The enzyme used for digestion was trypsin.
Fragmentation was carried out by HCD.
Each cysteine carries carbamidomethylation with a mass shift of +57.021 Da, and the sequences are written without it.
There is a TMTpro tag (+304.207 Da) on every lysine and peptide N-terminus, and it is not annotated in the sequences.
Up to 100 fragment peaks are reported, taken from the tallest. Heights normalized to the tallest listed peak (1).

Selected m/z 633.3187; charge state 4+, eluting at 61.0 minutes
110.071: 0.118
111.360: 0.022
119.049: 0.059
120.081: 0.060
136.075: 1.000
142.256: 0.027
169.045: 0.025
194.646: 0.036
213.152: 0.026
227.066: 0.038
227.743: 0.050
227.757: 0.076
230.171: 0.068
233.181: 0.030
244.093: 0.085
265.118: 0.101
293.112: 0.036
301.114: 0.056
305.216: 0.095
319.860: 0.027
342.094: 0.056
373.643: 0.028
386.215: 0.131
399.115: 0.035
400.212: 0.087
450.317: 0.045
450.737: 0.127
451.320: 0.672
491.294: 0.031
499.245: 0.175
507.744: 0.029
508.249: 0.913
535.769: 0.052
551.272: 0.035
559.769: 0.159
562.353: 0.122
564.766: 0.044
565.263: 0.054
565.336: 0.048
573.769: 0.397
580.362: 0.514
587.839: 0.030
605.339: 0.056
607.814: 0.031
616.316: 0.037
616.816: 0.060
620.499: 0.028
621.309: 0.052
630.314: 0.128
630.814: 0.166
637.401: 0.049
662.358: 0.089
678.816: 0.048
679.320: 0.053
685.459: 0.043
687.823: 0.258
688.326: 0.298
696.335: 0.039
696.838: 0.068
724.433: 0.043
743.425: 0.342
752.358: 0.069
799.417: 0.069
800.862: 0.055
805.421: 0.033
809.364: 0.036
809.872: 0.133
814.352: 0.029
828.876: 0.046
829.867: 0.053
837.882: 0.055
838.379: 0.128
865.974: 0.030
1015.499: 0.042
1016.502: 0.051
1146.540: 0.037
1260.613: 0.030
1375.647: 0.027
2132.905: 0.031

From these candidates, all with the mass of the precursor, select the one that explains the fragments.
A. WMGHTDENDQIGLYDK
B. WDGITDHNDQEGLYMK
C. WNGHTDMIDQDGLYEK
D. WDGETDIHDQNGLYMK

Choice C (WNGHTDMIDQDGLYEK).

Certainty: 0.99
Annotated peaks:
| m/z | ion |
|---|---|
| 110.071 | immonium H |
| 136.075 | immonium Y |
| 244.093 | internal DQ |
| 265.118 | internal YE-CO |
| 293.112 | internal YE |
| 301.114 | internal QDG |
| 305.216 | whole tag |
| 400.212 | b(4)++ |
| 450.737 | b(5)++ |
| 451.320 | y(1) |
| 491.294 | b(1) |
| 499.245 | b(6)-H2O++ |
| 508.249 | b(6)++ |
| 562.353 | y(2)-H2O |
| 564.766 | b(7)-H2O++ |
| 565.263 | b(7)-H2O++ M+1 |
| 573.769 | b(7)++ |
| 580.362 | y(2) |
| 605.339 | b(2) |
| 621.309 | b(8)-H2O++ |
| 630.314 | b(8)++ |
| 630.814 | b(8)++ M+1 |
| 662.358 | b(3) |
| 678.816 | b(9)-H2O++ |
| 679.320 | b(9)-H2O++ M+1 |
| 687.823 | b(9)++ |
| 688.326 | b(9)++ M+1 |
| 743.425 | y(3) |
| 799.417 | b(4) |
| 800.862 | b(11)-NH3++ |
| 809.364 | b(11)++ |
| 828.876 | b(12)-H2O++ |
| 837.882 | b(12)++ |
| 1015.499 | b(6) |
| 1016.502 | b(6) M+1 |
| 1146.540 | b(7) |